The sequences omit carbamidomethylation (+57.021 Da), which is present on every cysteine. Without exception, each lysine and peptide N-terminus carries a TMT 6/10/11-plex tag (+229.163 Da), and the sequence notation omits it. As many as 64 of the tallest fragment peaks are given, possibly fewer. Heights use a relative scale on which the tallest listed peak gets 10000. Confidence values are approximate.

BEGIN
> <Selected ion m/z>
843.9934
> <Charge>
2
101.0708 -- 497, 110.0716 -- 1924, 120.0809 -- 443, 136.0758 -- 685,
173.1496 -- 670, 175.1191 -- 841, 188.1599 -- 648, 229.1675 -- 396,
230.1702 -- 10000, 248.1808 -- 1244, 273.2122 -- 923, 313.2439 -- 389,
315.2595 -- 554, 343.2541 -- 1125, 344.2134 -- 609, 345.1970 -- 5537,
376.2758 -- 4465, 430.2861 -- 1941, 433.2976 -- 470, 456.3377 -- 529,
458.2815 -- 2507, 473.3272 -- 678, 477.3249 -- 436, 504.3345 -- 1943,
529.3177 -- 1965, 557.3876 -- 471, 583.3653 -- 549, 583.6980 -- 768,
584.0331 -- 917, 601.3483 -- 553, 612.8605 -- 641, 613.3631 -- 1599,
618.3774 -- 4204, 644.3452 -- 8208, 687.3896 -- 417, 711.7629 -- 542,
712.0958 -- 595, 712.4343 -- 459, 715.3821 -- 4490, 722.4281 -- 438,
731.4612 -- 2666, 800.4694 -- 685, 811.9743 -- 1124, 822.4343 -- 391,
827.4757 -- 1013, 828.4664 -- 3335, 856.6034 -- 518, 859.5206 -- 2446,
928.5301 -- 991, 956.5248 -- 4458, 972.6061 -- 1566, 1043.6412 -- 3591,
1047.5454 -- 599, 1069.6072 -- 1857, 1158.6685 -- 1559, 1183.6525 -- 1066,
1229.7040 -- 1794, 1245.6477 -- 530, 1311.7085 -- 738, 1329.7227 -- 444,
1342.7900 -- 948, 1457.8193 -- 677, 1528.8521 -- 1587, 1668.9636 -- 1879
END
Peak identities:
101.07,immonium Q
230.17,tag ion
345.20,b1
376.28,y1
430.29,a2
458.28,b2
504.33,y2
529.32,b3
601.35,y3-NH3
618.38,y3
644.35,b4
687.39,a5
715.38,b5
731.46,y4
800.47,a6
828.47,b6
859.52,y5
928.53,a7
956.52,b7
972.61,y6
1043.64,y7
1069.61,b8
1158.67,y8
1183.65,b9
1229.70,y9
1311.71,b10
1342.79,y10
Assignment: DIADALQINQK [99%]
Theoretical neutral mass: 1685.9718 Da
Precursor error: +0.3 ppm
Intensity explained: 72%
Protein's organism: Staphylococcus aureus
Precursor neutral mass: 1685.972 Da
Order not shown by the fragments: none

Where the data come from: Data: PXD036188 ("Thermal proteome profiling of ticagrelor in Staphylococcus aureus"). The sample under study is from Staphylococcus aureus. Conditions of this sample: tmt mix: ticagrelor doses and temperatures (2D thermal proteome profiling). Proteolytic enzyme: trypsin. MS instrument: Q Exactive.